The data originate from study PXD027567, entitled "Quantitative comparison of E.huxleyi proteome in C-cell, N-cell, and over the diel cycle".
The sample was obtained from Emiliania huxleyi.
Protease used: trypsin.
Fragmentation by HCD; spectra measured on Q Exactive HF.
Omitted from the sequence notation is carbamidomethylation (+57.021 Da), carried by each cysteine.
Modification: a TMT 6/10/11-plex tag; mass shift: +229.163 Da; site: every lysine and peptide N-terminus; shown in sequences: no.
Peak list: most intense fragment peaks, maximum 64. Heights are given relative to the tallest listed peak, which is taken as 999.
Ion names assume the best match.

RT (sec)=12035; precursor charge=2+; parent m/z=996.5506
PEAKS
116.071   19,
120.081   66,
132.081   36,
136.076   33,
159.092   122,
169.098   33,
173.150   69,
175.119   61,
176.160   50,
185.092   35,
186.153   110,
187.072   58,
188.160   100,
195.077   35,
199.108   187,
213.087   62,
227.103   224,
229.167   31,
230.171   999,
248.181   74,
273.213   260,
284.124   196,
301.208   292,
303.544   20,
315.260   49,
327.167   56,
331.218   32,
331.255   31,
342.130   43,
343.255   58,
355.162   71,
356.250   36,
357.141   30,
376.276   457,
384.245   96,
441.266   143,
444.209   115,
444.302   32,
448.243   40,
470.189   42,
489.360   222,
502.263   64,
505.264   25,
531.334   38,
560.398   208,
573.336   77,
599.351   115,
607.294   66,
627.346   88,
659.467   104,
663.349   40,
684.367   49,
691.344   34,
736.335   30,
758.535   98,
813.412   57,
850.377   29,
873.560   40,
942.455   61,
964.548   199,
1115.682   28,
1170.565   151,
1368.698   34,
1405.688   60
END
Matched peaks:
376.276	y1
489.360	y2
560.398	y3
659.467	y4
758.535	y5
873.560	y6
1115.682	y8
301.208	b1
448.243	b2
505.264	b3
691.344	b4
384.245	b2-CH4SO
441.266	b3-CH4SO
627.346	b4-CH4SO
684.367	b5-CH4SO
813.412	b6-CH4SO
942.455	b7-CH4SO
1170.565	b9-CH4SO
1368.698	b11-CH4SO
273.213	a1
663.349	a4
964.548	parent-CH4SO++
159.092	imm. W
230.171	whole tag
Best candidate: AM(ox)GWGEELDVVALK, probability 99%
PTMs: oxidation on M2; Molecular formula: C84[13C]8H148N18[15N]2O26S; Error: +3.2 ppm; Backbone bonds with an ion: 11 of 13; Source protein: Adenosine kinase (EMIHUDRAFT_434127, R1F2Z0); Protein positions: 228-241